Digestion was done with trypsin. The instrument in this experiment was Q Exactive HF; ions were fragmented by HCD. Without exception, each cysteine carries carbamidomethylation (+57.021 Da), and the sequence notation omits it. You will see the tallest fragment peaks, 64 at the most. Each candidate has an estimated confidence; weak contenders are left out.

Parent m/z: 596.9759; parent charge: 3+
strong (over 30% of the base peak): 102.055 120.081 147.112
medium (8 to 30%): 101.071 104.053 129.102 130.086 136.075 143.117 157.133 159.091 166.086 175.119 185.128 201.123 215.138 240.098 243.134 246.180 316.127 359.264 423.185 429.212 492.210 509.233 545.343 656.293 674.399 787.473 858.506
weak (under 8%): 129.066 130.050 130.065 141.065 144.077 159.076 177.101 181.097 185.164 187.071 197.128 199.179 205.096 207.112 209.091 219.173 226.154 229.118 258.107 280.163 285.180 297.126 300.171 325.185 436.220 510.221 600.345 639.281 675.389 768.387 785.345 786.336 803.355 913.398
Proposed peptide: QPVDSFEQALEWLVK, probability 99%
Modified residues: none; Monoisotopic mass: 1787.9094 Da; Mass error: -2.0 ppm; Intensity explained: 64%; Backbone bonds with an ion: 8 of 14; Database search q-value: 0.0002; Precursor neutral mass: 1787.906 Da
Identified fragments:
101.07	a1
102.06	imm(E)
120.08	imm(F)
129.10	y1-18
130.09	y1-17
147.11	y1
157.13	int(AL-28)
159.09	imm(W)
185.13	int(AL)
197.13	int(PV)
209.09	b2-17
215.14	int(LE-28)
240.10	int(EQ-18)
243.13	int(LE)
246.18	y2
258.11	int(EQ)
300.17	int(WL)
316.13	int(EW)
325.19	b3
359.26	y3
423.19	b4-17
429.21	int(LEW)
492.21	int(SFEQ)
509.23	b5-18
510.22	b5-17
545.34	y4
785.35	b7-18
787.47	y6
803.36	b7
858.51	y7
913.40	b8-18